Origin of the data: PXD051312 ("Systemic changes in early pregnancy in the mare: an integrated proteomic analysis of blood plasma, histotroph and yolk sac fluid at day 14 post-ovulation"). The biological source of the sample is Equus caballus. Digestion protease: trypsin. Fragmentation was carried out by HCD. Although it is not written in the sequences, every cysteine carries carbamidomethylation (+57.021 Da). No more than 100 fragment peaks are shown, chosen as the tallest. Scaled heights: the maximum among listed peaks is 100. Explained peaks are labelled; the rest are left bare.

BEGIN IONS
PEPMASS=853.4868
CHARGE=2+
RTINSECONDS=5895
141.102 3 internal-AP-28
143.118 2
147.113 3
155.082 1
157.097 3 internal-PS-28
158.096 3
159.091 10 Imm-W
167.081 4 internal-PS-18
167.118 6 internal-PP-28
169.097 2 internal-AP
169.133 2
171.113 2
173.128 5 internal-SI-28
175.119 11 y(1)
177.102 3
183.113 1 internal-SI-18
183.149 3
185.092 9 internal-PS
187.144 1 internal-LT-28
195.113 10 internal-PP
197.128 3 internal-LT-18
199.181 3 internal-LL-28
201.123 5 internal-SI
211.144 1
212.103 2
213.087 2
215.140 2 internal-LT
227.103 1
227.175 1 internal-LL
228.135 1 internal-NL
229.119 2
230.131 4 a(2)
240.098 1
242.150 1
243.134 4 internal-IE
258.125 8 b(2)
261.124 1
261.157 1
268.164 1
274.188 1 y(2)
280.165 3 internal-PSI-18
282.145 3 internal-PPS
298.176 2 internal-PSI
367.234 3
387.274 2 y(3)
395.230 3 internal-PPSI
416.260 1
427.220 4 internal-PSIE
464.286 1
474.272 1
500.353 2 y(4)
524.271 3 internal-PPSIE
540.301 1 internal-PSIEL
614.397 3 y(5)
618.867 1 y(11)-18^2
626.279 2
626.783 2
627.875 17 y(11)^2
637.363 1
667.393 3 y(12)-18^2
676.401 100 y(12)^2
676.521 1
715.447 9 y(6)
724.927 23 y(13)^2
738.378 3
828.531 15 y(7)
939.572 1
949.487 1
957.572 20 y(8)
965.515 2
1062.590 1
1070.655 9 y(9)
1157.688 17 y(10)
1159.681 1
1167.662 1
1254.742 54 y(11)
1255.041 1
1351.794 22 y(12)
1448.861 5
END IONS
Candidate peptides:
1. WAPPPSIELTNLLVR [confident]
Precursor error: +1.6 ppm | Bonds covered: 13 of 14 | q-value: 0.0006 | Organism: Equus caballus | Residues the ladder does not order: W1-A2